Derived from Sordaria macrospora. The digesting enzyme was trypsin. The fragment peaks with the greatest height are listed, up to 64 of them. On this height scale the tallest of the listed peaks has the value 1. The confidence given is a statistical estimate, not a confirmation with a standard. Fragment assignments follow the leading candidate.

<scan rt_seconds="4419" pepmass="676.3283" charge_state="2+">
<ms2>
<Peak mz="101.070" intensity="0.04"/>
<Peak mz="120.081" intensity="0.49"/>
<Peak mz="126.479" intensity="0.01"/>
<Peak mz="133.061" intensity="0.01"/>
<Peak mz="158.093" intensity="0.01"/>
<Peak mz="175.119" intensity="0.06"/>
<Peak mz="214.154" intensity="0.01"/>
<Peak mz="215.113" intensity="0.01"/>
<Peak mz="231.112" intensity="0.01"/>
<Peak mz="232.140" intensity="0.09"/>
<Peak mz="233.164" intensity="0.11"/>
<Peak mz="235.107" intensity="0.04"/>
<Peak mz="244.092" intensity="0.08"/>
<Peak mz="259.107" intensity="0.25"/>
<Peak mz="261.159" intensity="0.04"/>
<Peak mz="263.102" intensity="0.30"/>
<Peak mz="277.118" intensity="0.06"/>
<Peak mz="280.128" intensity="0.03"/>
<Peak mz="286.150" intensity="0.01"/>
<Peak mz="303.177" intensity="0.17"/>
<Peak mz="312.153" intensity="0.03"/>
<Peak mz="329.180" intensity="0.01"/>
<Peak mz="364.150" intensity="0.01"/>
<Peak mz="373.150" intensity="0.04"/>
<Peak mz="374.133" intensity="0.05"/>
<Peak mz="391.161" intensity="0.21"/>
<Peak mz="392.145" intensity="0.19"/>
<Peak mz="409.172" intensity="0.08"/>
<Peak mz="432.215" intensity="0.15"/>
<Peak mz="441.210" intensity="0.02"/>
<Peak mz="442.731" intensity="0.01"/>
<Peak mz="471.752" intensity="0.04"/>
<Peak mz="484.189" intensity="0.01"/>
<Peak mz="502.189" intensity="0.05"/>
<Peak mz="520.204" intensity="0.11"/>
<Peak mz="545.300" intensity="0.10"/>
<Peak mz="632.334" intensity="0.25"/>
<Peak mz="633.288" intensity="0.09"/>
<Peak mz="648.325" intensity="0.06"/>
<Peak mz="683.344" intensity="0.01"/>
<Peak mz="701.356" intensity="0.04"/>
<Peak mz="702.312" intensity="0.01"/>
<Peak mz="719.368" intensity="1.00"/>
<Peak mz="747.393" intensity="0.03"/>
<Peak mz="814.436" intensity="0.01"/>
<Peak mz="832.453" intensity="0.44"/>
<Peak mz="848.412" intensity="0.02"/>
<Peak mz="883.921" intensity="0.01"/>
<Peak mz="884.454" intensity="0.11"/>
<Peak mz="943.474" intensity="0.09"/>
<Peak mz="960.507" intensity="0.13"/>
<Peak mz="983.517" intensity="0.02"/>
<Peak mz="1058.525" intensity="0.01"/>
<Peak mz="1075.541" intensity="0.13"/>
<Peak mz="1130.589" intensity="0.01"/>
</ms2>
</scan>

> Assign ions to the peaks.
  175.12 y(1) +R
  232.14 y(2) +G
  303.18 y(3) +A
  432.22 y(4) +E
  545.30 y(5) +L
  632.33 y(6) +S
  719.37 y(7) +S
  832.45 y(8) +L
  960.51 y(9) +Q
  1075.54 y(10) +D
  277.12 b(2) +(ac)-SF
  392.15 b(3) +D
  520.20 b(4) +Q
  633.29 b(5) +L
  158.09 y(1)-NH3
  215.11 y(2)-NH3
  286.15 y(3)-NH3
  701.36 y(7)-H2O
  814.44 y(8)-H2O
  471.75 y(9)-H2O++
  259.11 b(2)-H2O
  374.13 b(3)-H2O
  502.19 b(4)-H2O
  702.31 b(6)-H2O
  364.15 a(3)
  235.11 int FD-CO
  244.09 int DQ
  263.10 int FD
  329.18 int QLS
  391.16 int FDQ
  101.07 immonium Q
  120.08 immonium F

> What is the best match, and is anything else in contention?
(ac)-SFDQLSSLEAGR - 99%

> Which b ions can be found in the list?
b2, b3, b4 and b5.

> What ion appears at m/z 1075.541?
The identity of the m/z 1075.541 peak is y(10): the last 10 residues (DQLSSLEAGR), charge 1+.

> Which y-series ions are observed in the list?
y1, y2, y3, y4, y5, y6, y7, y8, y9 and y10.

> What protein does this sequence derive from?
t-SNARE coiled-coil homology domain-containing protein (SMACR_06768, A0A8S8ZRT6), residues 2 to 13.